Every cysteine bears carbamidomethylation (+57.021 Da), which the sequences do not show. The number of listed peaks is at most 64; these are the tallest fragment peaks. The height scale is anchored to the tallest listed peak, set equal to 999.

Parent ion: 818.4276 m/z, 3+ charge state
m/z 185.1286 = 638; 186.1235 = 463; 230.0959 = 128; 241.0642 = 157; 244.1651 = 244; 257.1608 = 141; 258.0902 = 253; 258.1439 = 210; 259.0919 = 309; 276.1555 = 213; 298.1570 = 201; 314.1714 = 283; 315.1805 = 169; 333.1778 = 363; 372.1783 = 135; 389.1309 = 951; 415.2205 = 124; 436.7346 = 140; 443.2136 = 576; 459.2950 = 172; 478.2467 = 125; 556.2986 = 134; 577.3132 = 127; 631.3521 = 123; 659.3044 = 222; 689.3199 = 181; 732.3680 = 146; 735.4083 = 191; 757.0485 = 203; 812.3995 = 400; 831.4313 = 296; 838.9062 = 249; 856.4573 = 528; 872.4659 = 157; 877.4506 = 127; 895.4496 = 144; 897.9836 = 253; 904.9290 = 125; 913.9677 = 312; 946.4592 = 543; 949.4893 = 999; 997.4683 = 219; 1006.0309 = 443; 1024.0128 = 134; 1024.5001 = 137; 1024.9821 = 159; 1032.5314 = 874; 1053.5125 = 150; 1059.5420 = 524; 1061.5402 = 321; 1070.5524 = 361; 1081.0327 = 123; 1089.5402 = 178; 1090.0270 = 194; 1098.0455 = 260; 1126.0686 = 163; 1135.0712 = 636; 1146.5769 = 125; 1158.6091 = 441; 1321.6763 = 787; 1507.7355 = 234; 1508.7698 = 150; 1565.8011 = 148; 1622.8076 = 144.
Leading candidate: ALEEIADGKIRPVISSDYYGKE
Conf.: probable
Precursor mass error: +5.1 ppm
Backbone bonds with an ion: 9 of 21
Residues the ladder does not order: A1-L2, G8-D17, K21-E22
Matched peaks:
m/z 185.1286 = 638 (b2); 186.1235 = 463 (?); 230.0959 = 128 (?); 241.0642 = 157 (?); 244.1651 = 244 (?); 257.1608 = 141 (?); 258.0902 = 253 (?); 258.1439 = 210 (y2-H2O); 259.0919 = 309 (?); 276.1555 = 213 (y2); 298.1570 = 201 (?); 314.1714 = 283 (b3); 315.1805 = 169 (?); 333.1778 = 363 (y3); 372.1783 = 135 (LEE internal); 389.1309 = 951 (?); 415.2205 = 124 (a4); 436.7346 = 140 (?); 443.2136 = 576 (b4); 459.2950 = 172 (?); 478.2467 = 125 (?); 556.2986 = 134 (b5); 577.3132 = 127 (?); 631.3521 = 123 (?); 659.3044 = 222 (y5); 689.3199 = 181 (?); 732.3680 = 146 (?); 735.4083 = 191 (?); 757.0485 = 203 (y20(3+)); 812.3995 = 400 (?); 831.4313 = 296 (?); 838.9062 = 249 (?); 856.4573 = 528 (y15(2+)); 872.4659 = 157 (?); 877.4506 = 127 (?); 895.4496 = 144 (?); 897.9836 = 253 (b17(2+)); 904.9290 = 125 (?); 913.9677 = 312 (y16(2+)); 946.4592 = 543 (?); 949.4893 = 999 (y17(2+)); 997.4683 = 219 (?); 1006.0309 = 443 (y18(2+)); 1024.0128 = 134 (?); 1024.5001 = 137 (?); 1024.9821 = 159 (?); 1032.5314 = 874 (?); 1053.5125 = 150 (?); 1059.5420 = 524 (?); 1061.5402 = 321 (y19-H2O(2+)); 1070.5524 = 361 (y19(2+)); 1081.0327 = 123 (?); 1089.5402 = 178 (?); 1090.0270 = 194 (?); 1098.0455 = 260 (?); 1126.0686 = 163 (y20-H2O(2+)); 1135.0712 = 636 (y20(2+)); 1146.5769 = 125 (?); 1158.6091 = 441 (?); 1321.6763 = 787 (?); 1507.7355 = 234 (?); 1508.7698 = 150 (y13-H2O); 1565.8011 = 148 (?); 1622.8076 = 144 (?).

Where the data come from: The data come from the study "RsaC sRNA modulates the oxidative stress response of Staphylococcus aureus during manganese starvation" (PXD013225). Sample organism: Staphylococcus aureus. The study examines how the atypical small RNA RsaC of Staphylococcus aureus controls the oxidative stress response, manganese import and nutritional immunity. Label-free proteomics compared cytoplasmic proteins of tested strains grown for 6 h in BHI or in manganese-depleted (chelex-treated) BHI with or without added MnCl2. Conditions of this sample: material: cytoplasmic proteins; method: label-free nanoLC-MS/MS. Peptides were generated by digestion with trypsin.